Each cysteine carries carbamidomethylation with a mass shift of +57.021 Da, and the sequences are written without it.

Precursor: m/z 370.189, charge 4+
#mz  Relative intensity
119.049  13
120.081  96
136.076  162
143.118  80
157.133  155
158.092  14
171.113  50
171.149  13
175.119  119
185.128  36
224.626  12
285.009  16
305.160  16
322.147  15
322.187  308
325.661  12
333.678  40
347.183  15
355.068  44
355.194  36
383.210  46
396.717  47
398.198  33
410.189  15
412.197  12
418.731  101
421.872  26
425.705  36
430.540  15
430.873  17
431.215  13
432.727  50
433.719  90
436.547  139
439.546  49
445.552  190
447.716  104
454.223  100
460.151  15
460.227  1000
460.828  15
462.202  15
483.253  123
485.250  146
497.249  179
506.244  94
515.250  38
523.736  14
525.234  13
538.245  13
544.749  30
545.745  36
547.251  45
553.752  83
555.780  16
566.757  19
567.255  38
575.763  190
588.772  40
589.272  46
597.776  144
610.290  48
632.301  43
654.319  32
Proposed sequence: VALTGLTVAEYFR plus a calcium ion in place of two protons (+37.947 Da), site not determined (prob. 0.90)
From protein: ATP synthase subunit beta (PSYICH_LOCUS10510, A0A9P0GE64)
Location: 272-284
Measured neutral mass: 1476.727 Da
Ion assignments:
- imm F, 120.08
- imm Y, 136.08
- a2, 143.12
- y1-NH3, 158.09
- b2, 171.11
- y1, 175.12
- y2-NH3, 305.16
- y2, 322.19
- y7^2, 462.20
- y3, 485.25
- y9-H2O^2, 538.25
- y9^2, 547.25
- y10-H2O^2, 588.77
- y10-H2O^2 M+1, 589.27
- y10^2, 597.78
- y11^2, 654.32

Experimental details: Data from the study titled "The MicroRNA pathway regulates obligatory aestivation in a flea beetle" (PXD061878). Sampled organism(s): Psylliodes chrysocephalus. Sample conditions: material: whole body, adult females (pool of 4). Proteins were subjected to digestion with trypsin. Spectra were recorded on Q Exactive using HCD fragmentation.